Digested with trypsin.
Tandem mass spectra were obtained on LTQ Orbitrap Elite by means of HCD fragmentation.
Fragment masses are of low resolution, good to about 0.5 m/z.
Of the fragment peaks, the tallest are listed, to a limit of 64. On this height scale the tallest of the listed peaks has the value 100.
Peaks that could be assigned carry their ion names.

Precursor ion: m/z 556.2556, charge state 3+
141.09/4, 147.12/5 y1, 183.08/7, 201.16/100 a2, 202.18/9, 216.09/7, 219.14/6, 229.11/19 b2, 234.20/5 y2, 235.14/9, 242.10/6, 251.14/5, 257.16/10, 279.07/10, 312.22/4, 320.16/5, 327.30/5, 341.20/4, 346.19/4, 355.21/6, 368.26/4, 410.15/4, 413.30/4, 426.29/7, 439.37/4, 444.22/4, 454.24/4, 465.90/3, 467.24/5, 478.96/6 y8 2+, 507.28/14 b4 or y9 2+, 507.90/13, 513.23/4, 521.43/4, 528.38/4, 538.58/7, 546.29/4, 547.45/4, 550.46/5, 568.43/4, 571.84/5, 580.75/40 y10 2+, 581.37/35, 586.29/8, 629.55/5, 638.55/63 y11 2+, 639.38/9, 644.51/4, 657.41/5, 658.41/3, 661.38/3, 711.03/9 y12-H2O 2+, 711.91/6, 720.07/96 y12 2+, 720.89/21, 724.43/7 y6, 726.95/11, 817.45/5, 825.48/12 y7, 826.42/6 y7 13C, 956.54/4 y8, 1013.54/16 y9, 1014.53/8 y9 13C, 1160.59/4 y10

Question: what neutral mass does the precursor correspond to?
From (m/z − 1.00728) × 3 we get 1665.745 Da.

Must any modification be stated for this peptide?
No, nothing to report.

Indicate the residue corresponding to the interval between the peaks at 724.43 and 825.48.
Here the gap is 101.05, a match for threonine (T) with its residue mass of 101.05.

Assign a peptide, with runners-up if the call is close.
DLYDFGMTYRGNSK [99%]

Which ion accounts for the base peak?
The signal at m/z 201.16 is annotated a2: the first 2 residues (DL), charge 1+, minus CO.

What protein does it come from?
Glucanase (Ccel_1249, B8I0N0, Ruminiclostridium cellulolyticum), residues 210 to 223.